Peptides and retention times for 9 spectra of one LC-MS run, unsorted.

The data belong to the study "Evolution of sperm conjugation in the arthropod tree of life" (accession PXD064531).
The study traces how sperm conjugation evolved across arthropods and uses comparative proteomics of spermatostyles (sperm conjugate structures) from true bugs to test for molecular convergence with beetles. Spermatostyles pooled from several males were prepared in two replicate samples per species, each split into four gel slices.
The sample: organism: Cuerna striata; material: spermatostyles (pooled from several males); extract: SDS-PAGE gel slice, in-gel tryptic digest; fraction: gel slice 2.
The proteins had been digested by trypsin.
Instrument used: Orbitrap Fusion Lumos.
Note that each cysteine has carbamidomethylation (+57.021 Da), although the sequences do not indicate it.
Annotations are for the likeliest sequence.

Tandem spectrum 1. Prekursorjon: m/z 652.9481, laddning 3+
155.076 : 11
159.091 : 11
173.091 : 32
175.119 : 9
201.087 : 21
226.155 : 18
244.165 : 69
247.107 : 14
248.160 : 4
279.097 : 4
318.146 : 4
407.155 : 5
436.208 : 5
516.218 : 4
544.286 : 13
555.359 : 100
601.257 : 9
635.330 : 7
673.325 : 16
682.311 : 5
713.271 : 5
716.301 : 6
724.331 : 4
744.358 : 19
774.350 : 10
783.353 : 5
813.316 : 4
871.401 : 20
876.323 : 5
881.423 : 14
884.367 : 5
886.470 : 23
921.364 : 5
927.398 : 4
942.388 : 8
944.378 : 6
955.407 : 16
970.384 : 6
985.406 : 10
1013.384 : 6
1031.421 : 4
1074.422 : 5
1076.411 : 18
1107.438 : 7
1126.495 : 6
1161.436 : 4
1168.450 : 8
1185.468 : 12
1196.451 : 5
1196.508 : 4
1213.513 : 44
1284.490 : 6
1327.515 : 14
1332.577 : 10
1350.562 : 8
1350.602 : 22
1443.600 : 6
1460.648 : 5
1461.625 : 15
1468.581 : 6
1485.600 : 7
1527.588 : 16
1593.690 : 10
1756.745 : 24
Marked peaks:
ion	m/z
y(2) +PK	244.165
y(5) +GGW	544.286
y(6) +E	673.325
y(7) +A	744.358
y(8) +H	881.423
y(10) +MN	1126.495
y(12) +HS	1350.602
y(14) +DQ	1593.690
y(15) +Y	1756.745
b(2) +AE	201.087
b(9)	1076.411
b(11) +HA	1284.490
b(14) +EGG	1527.588
y(2)-H2O	226.155
y(11)-NH3	1196.508
y(12)-H2O	1332.577
y(13)-H2O	1460.648
y(13)-NH3	1461.625
b(7)-H2O	813.316
b(7)-H2O^2+	407.155
b(10)-NH3	1196.451
a(2)	173.091
internal YD	279.097
immonium W	159.091
Interpretation: AEYDQHSMNHAEGGWPK
Match probability: 99%
Retention time: 45.9 min

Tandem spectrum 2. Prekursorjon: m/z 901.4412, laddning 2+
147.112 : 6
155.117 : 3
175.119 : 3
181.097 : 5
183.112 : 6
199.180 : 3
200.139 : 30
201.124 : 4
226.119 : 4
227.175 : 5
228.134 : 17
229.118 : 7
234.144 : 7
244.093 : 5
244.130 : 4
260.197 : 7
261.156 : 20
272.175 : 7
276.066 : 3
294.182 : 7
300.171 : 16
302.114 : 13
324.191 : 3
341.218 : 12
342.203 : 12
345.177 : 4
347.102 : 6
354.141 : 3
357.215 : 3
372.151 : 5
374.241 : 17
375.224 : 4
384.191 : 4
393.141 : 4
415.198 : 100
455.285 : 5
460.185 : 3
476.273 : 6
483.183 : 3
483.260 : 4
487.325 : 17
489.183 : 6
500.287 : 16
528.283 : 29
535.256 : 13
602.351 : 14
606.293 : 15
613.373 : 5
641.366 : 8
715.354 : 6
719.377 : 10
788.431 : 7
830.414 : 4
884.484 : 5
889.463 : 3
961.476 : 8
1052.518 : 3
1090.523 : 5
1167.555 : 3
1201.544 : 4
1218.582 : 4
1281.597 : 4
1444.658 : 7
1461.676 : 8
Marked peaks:
ion	m/z
y(1) +K	147.112
y(2) +L	260.197
y(3) +D	375.224
y(4) +C	535.256
y(5) +A	606.293
y(6) +L	719.377
y(8) +NQ	961.476
y(9) +E	1090.523
y(10) +Q	1218.582
y(12) +NE	1461.676
b(2) +NL	228.134
b(3) +L	341.218
y(3)-H2O	357.215
y(7)-NH3	830.414
y(10)-NH3	1201.544
b(3)-NH3	324.191
a(2)	200.139
internal ACD	347.102
internal NEQ-H2O	354.141
internal NEQ	372.151
internal LACD	460.185
Interpretation: NLLNEQENQLACDLK
Match probability: 99%
Probably co-isolated: M(ox)PLYNDYADQVLESK/2 at m/z 901.42, with y(2) 234.144, y(4) 476.273, y(8) 889.463, y(10) 1167.555, y(11) 1281.597, y(12) 1444.658
Retention time: 79.4 min

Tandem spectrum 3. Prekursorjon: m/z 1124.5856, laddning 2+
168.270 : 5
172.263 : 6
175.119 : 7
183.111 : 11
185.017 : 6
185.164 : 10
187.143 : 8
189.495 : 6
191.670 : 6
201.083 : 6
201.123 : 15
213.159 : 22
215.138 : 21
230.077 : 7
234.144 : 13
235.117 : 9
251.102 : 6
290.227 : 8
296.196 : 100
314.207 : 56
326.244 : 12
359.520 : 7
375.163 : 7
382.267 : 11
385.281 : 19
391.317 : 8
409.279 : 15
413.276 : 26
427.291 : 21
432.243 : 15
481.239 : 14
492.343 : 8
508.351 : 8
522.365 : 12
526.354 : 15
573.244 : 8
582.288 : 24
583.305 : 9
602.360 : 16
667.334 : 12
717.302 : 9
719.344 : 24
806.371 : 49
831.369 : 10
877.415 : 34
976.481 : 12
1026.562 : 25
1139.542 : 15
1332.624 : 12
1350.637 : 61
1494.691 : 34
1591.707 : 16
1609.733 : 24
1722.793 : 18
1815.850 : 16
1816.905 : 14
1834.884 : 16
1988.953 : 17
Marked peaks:
ion	m/z
y(4)	481.239
y(5) +T	582.288
y(6) +H	719.344
y(7) +S	806.371
y(8) +A	877.415
y(9) +V	976.481
y(10) +Y	1139.542
y(12) +PN	1350.637
y(14) +GS	1494.691
y(15) +D	1609.733
y(16) +L	1722.793
b(2) +VT	201.123
b(3) +L	314.207
b(4) +V	413.276
b(5) +L	526.354
y(12)-H2O	1332.624
y(15)-H2O	1591.707
b(2)-H2O	183.111
b(3)-H2O	296.196
b(5)-H2O	508.351
a(4)	385.281
internal LV-CO	185.164
internal TL-CO	187.143
internal LV	213.159
internal TL	215.138
internal LVL	326.244
internal PNY	375.163
internal TLVL	427.291
Interpretation: VTLVLLDGSPNYVASHTGNYK
Match probability: 99%
Retention time: 80.9 min

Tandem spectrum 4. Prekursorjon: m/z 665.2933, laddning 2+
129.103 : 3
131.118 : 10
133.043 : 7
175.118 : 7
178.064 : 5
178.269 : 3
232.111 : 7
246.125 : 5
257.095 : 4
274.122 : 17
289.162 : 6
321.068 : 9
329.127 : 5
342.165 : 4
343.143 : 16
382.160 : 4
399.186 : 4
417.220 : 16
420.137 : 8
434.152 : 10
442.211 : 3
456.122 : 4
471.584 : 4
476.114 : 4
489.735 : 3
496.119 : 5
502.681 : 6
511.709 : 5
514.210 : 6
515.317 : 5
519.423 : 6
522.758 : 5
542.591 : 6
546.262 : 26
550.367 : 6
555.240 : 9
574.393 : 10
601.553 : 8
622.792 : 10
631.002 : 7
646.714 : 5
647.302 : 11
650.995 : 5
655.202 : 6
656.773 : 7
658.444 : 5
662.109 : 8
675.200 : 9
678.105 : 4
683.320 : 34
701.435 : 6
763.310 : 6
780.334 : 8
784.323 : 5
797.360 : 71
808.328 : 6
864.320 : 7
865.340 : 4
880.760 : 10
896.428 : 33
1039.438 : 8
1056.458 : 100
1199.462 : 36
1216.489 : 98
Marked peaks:
ion	m/z
y(1) +R	175.118
y(2) +N	289.162
y(3) +Q	417.220
y(4) +E	546.262
y(5) +H	683.320
y(5)^2+	342.165
y(6) +N	797.360
y(6)^2+	399.186
y(7) +V	896.428
y(8) +C	1056.458
y(9) +C	1216.489
b(2) +IC	274.122
b(3) +C	434.152
b(6) +VNH	784.323
y(6)-NH3	780.334
y(8)-NH3	1039.438
y(9)-NH3	1199.462
a(2)	246.125
precursor-NH3^2+	656.773
internal CC	321.068
internal CCV	420.137
immonium C(cam)	133.043
Interpretation: ICCVNHEQNR
Match probability: 99%
Retention time: 21.8 min

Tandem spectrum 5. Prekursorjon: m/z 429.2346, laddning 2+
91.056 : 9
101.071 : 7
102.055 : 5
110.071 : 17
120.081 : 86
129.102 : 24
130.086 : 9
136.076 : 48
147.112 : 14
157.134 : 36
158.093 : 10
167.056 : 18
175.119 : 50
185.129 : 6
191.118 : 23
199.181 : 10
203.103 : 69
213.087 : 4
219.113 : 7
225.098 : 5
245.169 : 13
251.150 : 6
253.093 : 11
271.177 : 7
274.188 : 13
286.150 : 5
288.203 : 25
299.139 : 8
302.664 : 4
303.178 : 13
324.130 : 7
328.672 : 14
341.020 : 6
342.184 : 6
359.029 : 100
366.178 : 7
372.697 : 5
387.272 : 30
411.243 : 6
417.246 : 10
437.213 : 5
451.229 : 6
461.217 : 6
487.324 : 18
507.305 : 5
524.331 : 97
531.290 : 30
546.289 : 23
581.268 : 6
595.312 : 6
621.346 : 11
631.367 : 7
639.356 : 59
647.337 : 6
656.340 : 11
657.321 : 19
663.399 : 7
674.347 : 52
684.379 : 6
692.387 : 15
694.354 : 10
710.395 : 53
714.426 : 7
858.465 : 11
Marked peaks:
ion	m/z
y(1) +R	175.119
y(2) +V	274.188
y(3) +L	387.272
y(4) +H	524.331
y(5) +D	639.356
y(6) +A	710.395
b(2) +FA	219.113
y(1)-NH3	158.093
y(4)-NH3	507.305
y(5)-H2O	621.346
y(6)-H2O	692.387
a(2)	191.118
internal ADH	324.130
internal DHL	366.178
internal ADHL	437.213
immonium H	110.071
immonium F	120.081
Interpretation: FADHLVR
Match probability: 99%
Retention time: 41.3 min

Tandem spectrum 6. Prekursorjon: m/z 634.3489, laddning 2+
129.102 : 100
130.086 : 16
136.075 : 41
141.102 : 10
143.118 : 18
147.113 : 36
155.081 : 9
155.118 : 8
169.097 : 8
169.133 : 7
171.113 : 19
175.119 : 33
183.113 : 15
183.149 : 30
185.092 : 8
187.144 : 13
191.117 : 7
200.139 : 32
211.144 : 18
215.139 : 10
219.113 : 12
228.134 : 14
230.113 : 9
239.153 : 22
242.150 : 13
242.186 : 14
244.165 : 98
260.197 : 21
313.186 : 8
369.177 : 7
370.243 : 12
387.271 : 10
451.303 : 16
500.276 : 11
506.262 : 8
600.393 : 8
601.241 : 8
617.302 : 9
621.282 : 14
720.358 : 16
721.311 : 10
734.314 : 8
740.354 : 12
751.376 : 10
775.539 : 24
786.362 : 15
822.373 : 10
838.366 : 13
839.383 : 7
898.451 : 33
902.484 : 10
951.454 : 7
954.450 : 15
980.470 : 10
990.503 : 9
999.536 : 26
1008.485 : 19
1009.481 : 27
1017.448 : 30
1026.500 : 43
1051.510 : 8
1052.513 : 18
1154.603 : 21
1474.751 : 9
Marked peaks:
ion	m/z
y(1) +K	147.113
y(2) +L	260.197
y(6)	751.376
y(7) +F	898.451
y(8) +Q	1026.500
y(9) +K	1154.603
b(2) +LK	242.186
b(3) +Q	370.243
y(1)-H2O	129.102
y(1)-NH3	130.086
y(8)-NH3	1009.481
Interpretation: LKQFCSLMLK
Match probability: 99%
Retention time: 66.0 min

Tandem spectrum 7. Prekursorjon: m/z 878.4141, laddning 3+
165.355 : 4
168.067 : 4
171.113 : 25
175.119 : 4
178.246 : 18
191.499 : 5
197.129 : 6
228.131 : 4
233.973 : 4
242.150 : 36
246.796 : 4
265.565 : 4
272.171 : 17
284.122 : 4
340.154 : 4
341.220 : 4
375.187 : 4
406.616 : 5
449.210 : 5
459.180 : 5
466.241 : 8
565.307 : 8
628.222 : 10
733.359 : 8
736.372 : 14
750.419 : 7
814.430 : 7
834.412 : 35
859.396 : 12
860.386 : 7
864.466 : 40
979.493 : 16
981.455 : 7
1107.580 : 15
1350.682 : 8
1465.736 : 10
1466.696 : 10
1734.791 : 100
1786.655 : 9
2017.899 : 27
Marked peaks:
ion	m/z
y(1) +R	175.119
y(3) +YQ	466.241
y(4) +V	565.307
y(6) +GN	736.372
y(7) +K	864.466
y(8) +D	979.493
y(9) +K	1107.580
y(11) +QD	1350.682
y(12)^2+ +D	733.359
y(15) +PGD	1734.791
y(18) +GPE	2017.899
b(2) +AV	171.113
b(3) +A	242.150
b(4) +V	341.220
y(3)-NH3	449.210
y(15)-NH3^2+	859.396
internal GPE	284.122
internal PGDDQD	628.222
Interpretation: AVAVAGM(ox)GPEPGDDQDKDKGNVYQR
Match probability: 99%
Retention time: 45.4 min

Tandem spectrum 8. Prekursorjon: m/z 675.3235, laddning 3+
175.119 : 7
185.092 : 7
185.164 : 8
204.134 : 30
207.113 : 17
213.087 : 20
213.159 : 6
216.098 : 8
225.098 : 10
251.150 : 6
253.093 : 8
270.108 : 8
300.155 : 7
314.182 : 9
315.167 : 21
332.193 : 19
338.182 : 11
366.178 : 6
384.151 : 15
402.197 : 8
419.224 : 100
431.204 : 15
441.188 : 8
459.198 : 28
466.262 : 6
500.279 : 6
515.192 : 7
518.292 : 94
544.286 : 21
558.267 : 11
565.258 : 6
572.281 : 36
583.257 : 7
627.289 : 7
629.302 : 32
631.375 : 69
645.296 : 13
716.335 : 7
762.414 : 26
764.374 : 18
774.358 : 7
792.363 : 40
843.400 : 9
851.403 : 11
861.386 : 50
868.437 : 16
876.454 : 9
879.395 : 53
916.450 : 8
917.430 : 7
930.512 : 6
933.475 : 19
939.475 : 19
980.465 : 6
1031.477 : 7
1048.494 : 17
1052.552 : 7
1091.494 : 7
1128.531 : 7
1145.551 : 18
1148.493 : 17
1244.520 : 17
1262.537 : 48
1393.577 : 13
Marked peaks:
ion	m/z
y(2) +GK	204.134
y(3) +Q	332.193
y(4) +S	419.224
y(5) +V	518.292
y(6) +L	631.375
y(7) +M	762.414
y(8) +N	876.454
y(9) +G	933.475
y(10) +D	1048.494
y(11) +P	1145.551
b(4)	459.198
b(5) +L	572.281
b(6) +G	629.302
b(7) +Y	792.363
b(8) +S	879.395
b(11) +PDG	1148.493
b(12) +N	1262.537
b(13) +M	1393.577
y(3)-H2O	314.182
y(3)-NH3	315.167
y(4)-NH3	402.197
y(5)-H2O	500.279
y(9)-NH3	916.450
y(10)-NH3	1031.477
y(11)-NH3	1128.531
y(16)-NH3^2+	843.400
b(4)-H2O	441.188
b(7)-H2O	774.358
b(8)-H2O	861.386
b(12)-H2O	1244.520
a(2)	207.113
a(4)	431.204
a(5)	544.286
a(7)	764.374
a(8)	851.403
internal SP	185.092
internal LV-CO	185.164
internal PD	213.087
internal LV	213.159
internal SQ	216.098
internal SH	225.098
internal HL	251.150
internal PDG	270.108
internal SHL	338.182
internal PDGN	384.151
internal PDGNM	515.192
Interpretation: AYSHLGYSPDGNMLVSQGK
Match probability: 99%
Retention time: 64.3 min

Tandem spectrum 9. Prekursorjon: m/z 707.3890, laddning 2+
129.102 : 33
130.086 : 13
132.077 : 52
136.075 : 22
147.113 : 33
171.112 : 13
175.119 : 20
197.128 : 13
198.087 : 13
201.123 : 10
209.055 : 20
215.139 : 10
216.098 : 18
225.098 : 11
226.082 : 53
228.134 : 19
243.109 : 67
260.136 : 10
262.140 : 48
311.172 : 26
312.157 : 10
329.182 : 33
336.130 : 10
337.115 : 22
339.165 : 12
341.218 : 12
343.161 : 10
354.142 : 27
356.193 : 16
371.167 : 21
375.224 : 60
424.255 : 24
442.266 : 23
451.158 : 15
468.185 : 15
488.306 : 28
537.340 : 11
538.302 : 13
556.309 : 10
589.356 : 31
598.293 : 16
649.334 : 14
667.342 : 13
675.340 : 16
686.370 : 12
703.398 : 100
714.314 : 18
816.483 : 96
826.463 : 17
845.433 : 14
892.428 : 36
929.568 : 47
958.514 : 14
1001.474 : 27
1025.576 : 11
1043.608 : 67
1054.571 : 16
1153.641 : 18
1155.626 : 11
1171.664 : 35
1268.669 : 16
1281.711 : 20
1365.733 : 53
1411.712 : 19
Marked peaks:
ion	m/z
y(1) +K	147.113
y(2) +D	262.140
y(3) +L	375.224
y(4) +I	488.306
y(5) +T	589.356
y(6) +N	703.398
y(7) +I	816.483
y(8) +L	929.568
y(9) +N	1043.608
y(10) +Q	1171.664
b(2) +NQ	243.109
b(3) +Q	371.167
b(5) +NL	598.293
y(1)-H2O	129.102
y(1)-NH3	130.086
y(6)-NH3	686.370
y(11)-H2O	1281.711
b(2)-H2O	225.098
b(2)-NH3	226.082
b(3)-NH3	354.142
b(4)-NH3	468.185
internal TI-H2O	197.128
internal NT-H2O	198.087
internal TI	215.139
internal NT	216.098
internal NL	228.134
internal INT-H2O	311.172
internal INT	329.182
internal NLI	341.218
internal QNL	356.193
internal LINT	442.266
Interpretation: NQQNLINTILDK
Match probability: 99%
Retention time: 84.7 min